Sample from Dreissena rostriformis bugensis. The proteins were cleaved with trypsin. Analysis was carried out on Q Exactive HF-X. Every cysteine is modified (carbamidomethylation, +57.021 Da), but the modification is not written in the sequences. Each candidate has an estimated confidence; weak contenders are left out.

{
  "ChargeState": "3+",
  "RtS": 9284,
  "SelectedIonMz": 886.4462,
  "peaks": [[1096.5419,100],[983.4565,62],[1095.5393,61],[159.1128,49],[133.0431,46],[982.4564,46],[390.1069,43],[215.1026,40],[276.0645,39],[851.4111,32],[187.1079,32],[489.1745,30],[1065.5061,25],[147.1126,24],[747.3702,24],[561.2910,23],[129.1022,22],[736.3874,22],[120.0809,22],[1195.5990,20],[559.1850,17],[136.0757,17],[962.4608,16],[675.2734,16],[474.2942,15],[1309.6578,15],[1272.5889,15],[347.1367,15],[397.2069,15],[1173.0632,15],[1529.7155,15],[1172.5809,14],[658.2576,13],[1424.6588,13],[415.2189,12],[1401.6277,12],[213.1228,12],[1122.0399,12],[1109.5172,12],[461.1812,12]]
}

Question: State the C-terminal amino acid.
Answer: Lysine, i.e. K.

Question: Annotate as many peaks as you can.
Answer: b2 at 215.1026, a2 at 187.1079, y17^2+ at 1065.5061, y1 at 147.1126, y6 at 747.3702, y5 at 561.2910, y1-H2O at 129.1022, imm F at 120.0809, imm Y at 136.0757, y8 at 962.4608, y10 at 1272.5889, b4-H2O at 397.2069, y12 at 1529.7155, y19^2+ at 1172.5809, b4 at 415.2189, y11 at 1401.6277, y18^2+ at 1122.0399, y9 at 1109.5172

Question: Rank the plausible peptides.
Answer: VDVTLTEEQIKEYFSQWGEVEK
Estimated confidence: good, 90%
Likely co-fragmented peptide: SVCDNVLMDFDDLVK (2+), giving b3 at 347.1367, y4 at 474.2942, b6 at 675.2734, y6 at 736.3874, y7 at 851.4111, y8 at 982.4564, y9 at 1095.5393